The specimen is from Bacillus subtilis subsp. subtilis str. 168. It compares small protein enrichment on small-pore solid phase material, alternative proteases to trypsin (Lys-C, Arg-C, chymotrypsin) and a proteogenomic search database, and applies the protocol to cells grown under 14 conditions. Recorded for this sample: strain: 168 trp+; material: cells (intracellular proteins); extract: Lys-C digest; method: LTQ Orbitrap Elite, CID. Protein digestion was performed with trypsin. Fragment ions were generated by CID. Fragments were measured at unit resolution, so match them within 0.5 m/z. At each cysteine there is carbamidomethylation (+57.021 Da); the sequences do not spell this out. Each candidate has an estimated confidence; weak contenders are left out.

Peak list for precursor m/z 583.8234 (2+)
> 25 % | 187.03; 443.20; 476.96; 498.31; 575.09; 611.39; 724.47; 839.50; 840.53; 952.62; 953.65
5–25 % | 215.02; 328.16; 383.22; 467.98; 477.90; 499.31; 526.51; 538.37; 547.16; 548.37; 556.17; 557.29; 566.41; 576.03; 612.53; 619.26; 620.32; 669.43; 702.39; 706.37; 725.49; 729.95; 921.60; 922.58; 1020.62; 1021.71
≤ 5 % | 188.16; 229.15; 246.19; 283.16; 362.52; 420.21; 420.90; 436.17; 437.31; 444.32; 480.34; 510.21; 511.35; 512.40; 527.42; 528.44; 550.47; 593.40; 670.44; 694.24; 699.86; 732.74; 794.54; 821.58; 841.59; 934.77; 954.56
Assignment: DVLDLIDHVK
Chance of being right: 99%
Modifications: none
Chemical formula: C52H87N13O17
Calculated mass: 1165.6343 Da
Mass error: -1.7 ppm
Intensity explained: 81%
Bonds covered: 9 of 9
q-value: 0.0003
Protein: UDP-N-acetylenolpyruvoylglucosamine reductase (murB, P18579)
Species: Bacillus subtilis
Measured neutral mass: 1165.632 Da
Assigned peaks: a2 (187.03) | b2 (215.02) | y2-NH3 (229.15) | y2 (246.19) | b3 (328.16) | y3 (383.22) | b4 (443.20) | b4 isotope (444.32) | y8-H2O(2+) (467.98) | y8(2+) (476.96) | y4-H2O (480.34) | y4 (498.31) | y4 isotope (499.31) | y9(2+) (526.51) | b5-H2O (538.37) | precursor-H2O(2+) (575.09) | y5-H2O (593.40) | y5 (611.39) | y5 isotope (612.53) | b6 (669.43) | b6 isotope (670.44) | y6-H2O (706.37) | y6 (724.47) | y6 isotope (725.49) | y7-H2O (821.58) | y7 (839.50) | y7 isotope (840.53) | b8 (921.60) | b8 isotope (922.58) | y8 (952.62) | y8 isotope (953.65) | b9 (1020.62) | b9 isotope (1021.71)